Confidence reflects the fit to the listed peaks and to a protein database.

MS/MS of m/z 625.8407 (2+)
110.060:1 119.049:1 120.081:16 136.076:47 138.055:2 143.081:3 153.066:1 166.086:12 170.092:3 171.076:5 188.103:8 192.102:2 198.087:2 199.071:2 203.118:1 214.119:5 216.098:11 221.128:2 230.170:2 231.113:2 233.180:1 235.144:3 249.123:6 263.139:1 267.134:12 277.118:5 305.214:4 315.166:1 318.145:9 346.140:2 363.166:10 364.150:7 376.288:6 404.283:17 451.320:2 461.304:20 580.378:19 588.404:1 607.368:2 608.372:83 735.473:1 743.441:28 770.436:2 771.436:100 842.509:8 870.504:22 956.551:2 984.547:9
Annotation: 166.086 is y1 +F; 267.134 is y2 +T; 404.283 is b1 +(tmtpro)-V; 461.304 is b2 +G; 608.372 is b3 +F; 771.436 is b4 +Y; 870.504 is b5 +V; 984.547 is b6 +N; 249.123 is y2-H2O; 363.166 is y3-H2O; 364.150 is y3-NH3; 376.288 is a1; 580.378 is a3; 743.441 is a4; 842.509 is a5; 956.551 is a6; 188.103 is internal NT-CO; 198.087 is internal NT-H2O; 214.119 is internal VN; 216.098 is internal NT; 235.144 is internal YV-CO; 263.139 is internal YV; 315.166 is internal VNT; 120.081 is Imm-F; 136.076 is Imm-Y; 305.214 is tag ion
Possible sequences:
- (tmtpro)-VGFYVNTF (almost certain)
PTMs: a TMTpro tag on the N-terminus | Precursor error: +0.1 ppm | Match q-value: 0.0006 | Order not fixed by the main ion series: none

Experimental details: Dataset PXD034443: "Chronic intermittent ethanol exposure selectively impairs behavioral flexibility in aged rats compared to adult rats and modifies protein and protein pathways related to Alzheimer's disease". Sampled organism(s): Rattus norvegicus. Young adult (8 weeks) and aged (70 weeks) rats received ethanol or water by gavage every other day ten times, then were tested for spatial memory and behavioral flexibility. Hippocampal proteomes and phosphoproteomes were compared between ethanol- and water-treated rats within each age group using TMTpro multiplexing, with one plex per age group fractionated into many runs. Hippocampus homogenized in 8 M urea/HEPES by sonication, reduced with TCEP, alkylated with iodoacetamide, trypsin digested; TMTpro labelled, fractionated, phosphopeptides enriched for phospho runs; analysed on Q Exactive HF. Sample details: material: hippocampus; time: aged (70 weeks old at start); tmt mix: ethanol gavage and water gavage rats; fraction: 13. The protein sample was treated with trypsin for digestion. Tandem mass spectra were obtained on Q Exactive HF.